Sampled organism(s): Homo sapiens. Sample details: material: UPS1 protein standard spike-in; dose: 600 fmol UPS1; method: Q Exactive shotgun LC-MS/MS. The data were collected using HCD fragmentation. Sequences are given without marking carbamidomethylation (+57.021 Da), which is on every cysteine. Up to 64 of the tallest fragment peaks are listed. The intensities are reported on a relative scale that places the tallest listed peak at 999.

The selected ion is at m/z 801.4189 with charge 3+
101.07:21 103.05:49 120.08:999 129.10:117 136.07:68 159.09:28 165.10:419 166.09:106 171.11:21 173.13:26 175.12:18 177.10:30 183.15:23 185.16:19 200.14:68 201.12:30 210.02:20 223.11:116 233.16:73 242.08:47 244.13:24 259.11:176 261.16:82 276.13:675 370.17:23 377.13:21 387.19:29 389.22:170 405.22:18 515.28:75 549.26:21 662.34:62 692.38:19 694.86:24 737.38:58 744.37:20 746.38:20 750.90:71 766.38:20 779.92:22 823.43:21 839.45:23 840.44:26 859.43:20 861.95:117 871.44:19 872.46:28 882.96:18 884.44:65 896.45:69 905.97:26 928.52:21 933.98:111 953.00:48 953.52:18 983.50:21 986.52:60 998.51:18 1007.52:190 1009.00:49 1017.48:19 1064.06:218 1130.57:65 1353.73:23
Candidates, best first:
* FQLFGSPSGQKDLLFKDSAIGF (0.90)
Theoretical neutral mass: 2401.2318 Da
Share of listed intensity explained: 66%
Backbone bonds with an ion: 10 of 21
From protein: Lactotransferrin (LTF, P02788)
Residues: 305-326
Organism: Homo sapiens
Observed mass: 2401.235 Da
Ion assignments: 101.07 (immonium Q); 120.08 (immonium F); 166.09 (y(1)); 171.11 (int. IG); 223.11 (y(2)); 233.16 (int. LF-CO); 244.13 (int. KD); 259.11 (b(2)-NH3); 261.16 (int. LF); 276.13 (b(2)); 370.17 (int. PSGQ); 387.19 (int. DSAI); 389.22 (b(3)); 737.38 (y(7)); 750.90 (b(14)-H2O^2); 861.95 (y(16)^2); 884.44 (y(8)); 896.45 (y(17)-H2O^2); 933.98 (y(18)^2); 998.51 (b(18)^2); 1007.52 (y(19)^2); 1064.06 (y(20)^2); 1353.73 (y(12))